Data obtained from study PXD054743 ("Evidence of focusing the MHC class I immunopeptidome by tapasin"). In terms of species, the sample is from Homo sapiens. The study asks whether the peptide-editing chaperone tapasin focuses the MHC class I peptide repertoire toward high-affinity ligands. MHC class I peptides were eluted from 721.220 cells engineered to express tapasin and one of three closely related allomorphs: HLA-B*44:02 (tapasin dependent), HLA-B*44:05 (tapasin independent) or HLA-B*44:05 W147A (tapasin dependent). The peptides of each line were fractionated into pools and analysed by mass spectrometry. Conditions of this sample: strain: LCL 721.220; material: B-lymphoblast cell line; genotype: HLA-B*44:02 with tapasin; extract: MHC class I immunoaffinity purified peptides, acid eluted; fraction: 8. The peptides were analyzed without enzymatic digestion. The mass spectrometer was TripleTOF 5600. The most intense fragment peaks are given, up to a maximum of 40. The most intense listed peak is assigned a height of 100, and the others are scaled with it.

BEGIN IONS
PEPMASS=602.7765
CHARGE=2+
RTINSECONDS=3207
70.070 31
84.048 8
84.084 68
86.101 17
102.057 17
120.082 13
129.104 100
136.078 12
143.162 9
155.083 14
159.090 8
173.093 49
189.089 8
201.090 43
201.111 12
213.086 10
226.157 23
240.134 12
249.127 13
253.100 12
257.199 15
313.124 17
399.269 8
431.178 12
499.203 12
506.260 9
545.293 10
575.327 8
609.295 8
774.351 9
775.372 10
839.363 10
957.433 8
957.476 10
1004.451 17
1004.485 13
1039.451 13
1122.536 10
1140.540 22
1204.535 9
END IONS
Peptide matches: {"AETEKFWM[+15.9949]F": "98%"}
Modifications: oxidation on M8
Monoisotopic mass: 1203.5270 Da
Backbone bonds with an ion: 5 of 8
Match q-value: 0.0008
Organism: Homo sapiens
Order not fixed by the main ion series: A1-E2, T3-E4, K5-F6
Fragment assignments:
| m/z | ion |
|---|---|
| 173.093 | a(2) |
| 201.090 | b(2) |
| 1004.451 | y(7) |
| 313.124 | y(2) |
| 120.082 | immonium F |
| 1039.451 | b(8) |
| 431.178 | b(4) |
| 499.203 | y(3) |
| 774.351 | y(5) |
| 506.260 | internal TEKF |
| 1204.535 | parent |
| 159.090 | immonium W |